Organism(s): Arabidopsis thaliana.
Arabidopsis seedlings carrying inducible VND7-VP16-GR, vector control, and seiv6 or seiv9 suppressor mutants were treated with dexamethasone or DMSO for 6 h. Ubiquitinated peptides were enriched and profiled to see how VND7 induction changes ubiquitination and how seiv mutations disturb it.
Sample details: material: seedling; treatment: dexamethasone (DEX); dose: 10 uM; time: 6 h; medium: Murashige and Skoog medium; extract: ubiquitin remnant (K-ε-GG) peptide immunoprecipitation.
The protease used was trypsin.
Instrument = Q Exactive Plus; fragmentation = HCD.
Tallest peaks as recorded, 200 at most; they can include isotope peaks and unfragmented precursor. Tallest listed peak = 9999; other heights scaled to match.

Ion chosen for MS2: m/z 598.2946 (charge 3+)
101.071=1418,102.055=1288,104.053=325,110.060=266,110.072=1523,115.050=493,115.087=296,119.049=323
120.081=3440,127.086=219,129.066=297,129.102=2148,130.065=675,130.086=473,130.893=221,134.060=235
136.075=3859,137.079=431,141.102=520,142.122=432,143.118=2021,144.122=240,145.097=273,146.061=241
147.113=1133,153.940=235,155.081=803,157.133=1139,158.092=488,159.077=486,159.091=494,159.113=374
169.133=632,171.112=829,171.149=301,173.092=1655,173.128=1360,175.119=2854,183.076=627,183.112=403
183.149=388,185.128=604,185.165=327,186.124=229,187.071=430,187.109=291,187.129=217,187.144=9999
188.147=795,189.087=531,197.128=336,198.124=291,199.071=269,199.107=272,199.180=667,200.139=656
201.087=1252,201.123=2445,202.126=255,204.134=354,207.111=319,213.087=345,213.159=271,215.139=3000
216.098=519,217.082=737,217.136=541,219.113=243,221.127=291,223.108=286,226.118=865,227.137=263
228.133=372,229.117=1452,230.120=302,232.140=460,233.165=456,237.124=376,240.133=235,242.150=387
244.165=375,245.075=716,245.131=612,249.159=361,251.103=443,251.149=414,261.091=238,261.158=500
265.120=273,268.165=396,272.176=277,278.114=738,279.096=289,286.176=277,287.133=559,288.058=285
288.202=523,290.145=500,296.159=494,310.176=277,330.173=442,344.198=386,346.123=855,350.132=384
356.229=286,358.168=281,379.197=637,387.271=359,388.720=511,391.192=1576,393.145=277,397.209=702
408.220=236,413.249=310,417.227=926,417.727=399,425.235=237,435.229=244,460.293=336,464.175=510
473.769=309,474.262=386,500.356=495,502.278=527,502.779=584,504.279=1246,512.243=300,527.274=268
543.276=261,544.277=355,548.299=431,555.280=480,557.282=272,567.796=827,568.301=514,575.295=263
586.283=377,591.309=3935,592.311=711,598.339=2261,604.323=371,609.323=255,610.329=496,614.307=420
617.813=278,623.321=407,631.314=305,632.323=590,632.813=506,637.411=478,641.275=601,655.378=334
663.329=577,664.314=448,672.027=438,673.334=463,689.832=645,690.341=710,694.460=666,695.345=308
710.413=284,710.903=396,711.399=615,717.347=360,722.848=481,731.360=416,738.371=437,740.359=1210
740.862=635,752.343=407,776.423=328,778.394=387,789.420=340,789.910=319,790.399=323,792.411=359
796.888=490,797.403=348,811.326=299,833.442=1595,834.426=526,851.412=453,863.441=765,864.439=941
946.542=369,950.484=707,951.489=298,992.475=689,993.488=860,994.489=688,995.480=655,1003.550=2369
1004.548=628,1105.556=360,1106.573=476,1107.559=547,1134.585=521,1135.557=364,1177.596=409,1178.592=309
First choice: EALTDEMGLK[GG]SLTDR 99%
PTMs: a diglycine remnant of ubiquitin on K10
Matched intensity: 26%
Cleavages seen: 14 of 14
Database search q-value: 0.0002
Taxon: Arabidopsis thaliana
Measured neutral mass: 1791.862 Da
Order taken from the database: none
Annotation: y1 (175.12) | y2 (290.15) | y3 (391.19) | y4 (504.28) | y5 (591.31) | y5^2 (296.16) | y6 (833.44) | y6^2 (417.23) | y7 (946.54) | y7^2 (473.77) | y8 (1003.55) | y8^2 (502.28) | y9 (1134.59) | y9^2 (567.80) | y10^2 (632.32) | y11^2 (689.83) | y12^2 (740.36) | y13^2 (796.89) | y14^3 (555.28) | b2 (201.09) | y1-NH3 (158.09) | y6-H2O^2 (408.22) | y10-H2O^2 (623.32) | y12-H2O^2 (731.36) | b2-H2O (183.08) | b4-H2O (397.21) | b5-H2O (512.24) | b6-H2O (641.28) | a1 (102.06) | a2 (173.09) | a3 (286.18) | TDE internal (346.12) | GLK[GG] internal (413.25) | immonium M (104.05) | y6^2 M+1 (417.73) | y8^2 M+1 (502.78) | y9^2 M+1 (568.30) | y5 M+1 (592.31) | y12^2 M+1 (740.86) | y8 M+1 (1004.55)